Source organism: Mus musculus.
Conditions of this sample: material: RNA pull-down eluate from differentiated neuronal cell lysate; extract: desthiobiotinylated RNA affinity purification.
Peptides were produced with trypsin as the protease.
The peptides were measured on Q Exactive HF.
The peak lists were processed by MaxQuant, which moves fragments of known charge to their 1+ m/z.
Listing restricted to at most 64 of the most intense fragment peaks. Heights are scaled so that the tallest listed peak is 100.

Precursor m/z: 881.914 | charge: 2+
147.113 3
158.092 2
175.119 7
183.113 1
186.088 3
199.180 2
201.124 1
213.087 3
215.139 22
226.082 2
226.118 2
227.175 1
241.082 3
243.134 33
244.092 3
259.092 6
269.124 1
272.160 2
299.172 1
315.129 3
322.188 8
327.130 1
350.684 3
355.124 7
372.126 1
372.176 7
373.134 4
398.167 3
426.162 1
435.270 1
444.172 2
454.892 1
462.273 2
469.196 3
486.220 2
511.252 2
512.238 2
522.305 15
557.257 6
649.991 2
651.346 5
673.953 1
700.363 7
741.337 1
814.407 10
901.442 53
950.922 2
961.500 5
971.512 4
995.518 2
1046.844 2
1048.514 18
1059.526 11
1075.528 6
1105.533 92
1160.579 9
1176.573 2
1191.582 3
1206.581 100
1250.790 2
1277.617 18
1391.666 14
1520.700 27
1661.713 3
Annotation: 175.12 -> y1+ +R, 322.19 -> y2+ +F, 435.27 -> y3+ +L, 522.31 -> y4+ +S, 651.35 -> y5+ +E, 814.41 -> y6+ +Y, 901.44 -> y7+ +S, 1048.51 -> y8+ +F, 1105.53 -> y9+ +G, 1206.58 -> y10+ +T, 1277.62 -> y11+ +A, 1391.67 -> y12+ +N, 1520.70 -> y13+ +E, 243.13 -> b2+ +IE, 372.18 -> b3+ +E, 486.22 -> b4+ +N, 557.26 -> b5+ +A, 158.09 -> y1-NH3+, 469.20 -> b4-NH3+, 215.14 -> a2+, 183.11 -> int. SL-H2O, 186.09 -> int. NA, 201.12 -> int. SL, 226.08 -> int. EN-H2O, 241.08 -> int. EE-H2O, 244.09 -> int. EN, 259.09 -> int. EE, 315.13 -> int. ENA, 355.12 -> int. EEN-H2O, 373.13 -> int. EEN, 444.17 -> int. EENA
Best match: IEENATGFSYESLFR, probability 99%
Chemical formula: C79H115N19O27 | Monoisotopic mass: 1761.8210 Da | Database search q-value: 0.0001 | Residues the ladder does not order: I1-E2